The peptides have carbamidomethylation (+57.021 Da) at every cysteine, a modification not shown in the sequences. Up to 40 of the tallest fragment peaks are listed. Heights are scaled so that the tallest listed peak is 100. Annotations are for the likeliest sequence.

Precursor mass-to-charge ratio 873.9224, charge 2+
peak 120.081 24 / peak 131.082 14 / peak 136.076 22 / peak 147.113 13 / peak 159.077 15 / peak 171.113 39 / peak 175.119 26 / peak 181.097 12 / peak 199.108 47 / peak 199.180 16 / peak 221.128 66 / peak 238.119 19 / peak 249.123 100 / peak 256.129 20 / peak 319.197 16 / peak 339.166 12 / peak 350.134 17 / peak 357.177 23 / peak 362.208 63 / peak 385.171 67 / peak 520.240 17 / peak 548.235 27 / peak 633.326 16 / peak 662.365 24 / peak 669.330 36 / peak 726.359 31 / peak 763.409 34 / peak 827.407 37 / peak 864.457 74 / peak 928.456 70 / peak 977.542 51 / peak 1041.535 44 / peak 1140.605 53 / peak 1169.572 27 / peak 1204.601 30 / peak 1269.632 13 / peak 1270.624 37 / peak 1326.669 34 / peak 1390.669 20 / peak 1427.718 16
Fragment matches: 864.457 -> y8-CH4SO, 928.456 -> y8, 385.171 -> internal PTGE, 1140.605 -> y10-CH4SO, 977.542 -> y9-CH4SO, 1041.535 -> y9, 827.407 -> y7, 763.409 -> y7-CH4SO, 1326.669 -> y12-CH4SO, 726.359 -> y6, 1204.601 -> y10, 548.235 -> internal PTGEY, 175.119 -> y1, 120.081 -> immonium F, 662.365 -> y6-CH4SO, 357.177 -> b4, 136.076 -> immonium Y, 256.129 -> b3, 1390.669 -> y12, 238.119 -> b3-H2O, 350.134 -> internal GEY, 1427.718 -> y13-CH4SO, 159.077 -> b2, 131.082 -> a2, 339.166 -> b4-H2O
Candidate peptides:
1) SAPTGEYLTTGSFM(ox)IR: secure, 99%
Formula: C76H119N19O26S | Monoisotopic mass: 1745.8294 Da | Precursor error: +0.5 ppm | Explained intensity: 61% | Cleavages seen: 9 of 15 | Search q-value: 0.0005 | Measured neutral mass: 1745.830 Da | Residues the ladder does not order: S1-A2, G5-E6, G11-I15

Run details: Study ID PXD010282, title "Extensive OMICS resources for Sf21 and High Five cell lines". The study's record names Spodoptera frugiperda and Trichoplusia ni. Proteins were subjected to digestion with trypsin. Note that fragments of known charge are reported as if singly charged.